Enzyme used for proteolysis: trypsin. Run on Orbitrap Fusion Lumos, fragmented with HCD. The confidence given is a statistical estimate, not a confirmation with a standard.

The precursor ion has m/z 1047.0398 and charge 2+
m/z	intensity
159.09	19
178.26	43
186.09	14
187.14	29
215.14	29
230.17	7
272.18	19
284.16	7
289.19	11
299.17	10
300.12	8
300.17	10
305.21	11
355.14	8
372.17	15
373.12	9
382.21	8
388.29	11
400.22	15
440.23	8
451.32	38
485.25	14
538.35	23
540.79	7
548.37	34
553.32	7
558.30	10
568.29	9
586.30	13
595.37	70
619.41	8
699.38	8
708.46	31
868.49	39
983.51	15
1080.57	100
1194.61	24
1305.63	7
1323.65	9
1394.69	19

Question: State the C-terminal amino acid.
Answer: The residue is lysine (K).

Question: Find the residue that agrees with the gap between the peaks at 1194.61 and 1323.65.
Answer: Subtraction gives 129.04, which matches the residue mass of glutamate (E) (129.04).

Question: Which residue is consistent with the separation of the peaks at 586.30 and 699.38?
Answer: It works out to 113.08, which fits leucine or isoleucine (L/I) (residue mass 113.08).

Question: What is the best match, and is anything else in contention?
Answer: TLGQWIAENPDC(cam)LGSK(tmtpro) (confidence 0.99)

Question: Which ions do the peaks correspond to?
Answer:
159.09: immonium W
186.09: int. GQ
187.14: a2
215.14: b2
272.18: int. WI-28
299.17: int. LGQ
300.17: int. WI
305.21: cleaved tag
372.17: int. GQW
373.12: int. PDC(cam)
382.21: b4-18
400.22: b4
451.32: y1
485.25: int. LGQW
538.35: y2
558.30: a5
568.29: b5-18
586.30: b5
595.37: y3
699.38: b6
708.46: y4
868.49: y5
983.51: y6
1080.57: y7
1194.61: y8
1305.63: y9-18
1323.65: y9
1394.69: y10